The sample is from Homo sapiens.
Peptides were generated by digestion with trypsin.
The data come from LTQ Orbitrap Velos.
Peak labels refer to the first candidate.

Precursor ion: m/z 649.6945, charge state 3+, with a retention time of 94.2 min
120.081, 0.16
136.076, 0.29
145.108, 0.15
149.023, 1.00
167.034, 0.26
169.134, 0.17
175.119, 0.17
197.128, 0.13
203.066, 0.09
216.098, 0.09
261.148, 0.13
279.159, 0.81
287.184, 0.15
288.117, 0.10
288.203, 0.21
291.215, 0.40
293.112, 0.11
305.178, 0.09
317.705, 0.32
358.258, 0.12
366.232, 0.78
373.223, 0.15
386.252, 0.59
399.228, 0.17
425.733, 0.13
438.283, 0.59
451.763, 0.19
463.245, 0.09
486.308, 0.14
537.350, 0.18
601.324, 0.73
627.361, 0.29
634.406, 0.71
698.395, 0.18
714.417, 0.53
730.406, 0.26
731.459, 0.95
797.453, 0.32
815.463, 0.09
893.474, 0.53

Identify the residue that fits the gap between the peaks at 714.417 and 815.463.
Here the gap is 101.046, a match for threonine (T) with its residue mass of 101.048.

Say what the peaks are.
imm. F 120.081; tag ion 145.108; int PV-CO 169.134; int PV 197.128; int DS 203.066; int SQ 216.098; int TAD 288.117; y1 291.215; y4(2+) 317.705; y5(2+) 366.232; b2 373.223; y2 438.283; b3 486.308; y3 537.350; b4 601.324; y4 634.406; b5 714.417; y5 731.459; b6-H2O 797.453; b6 815.463

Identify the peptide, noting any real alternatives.
* [iTRAQ4plex]-LDLDLTADSQPPVFK[iTRAQ4plex] (99%)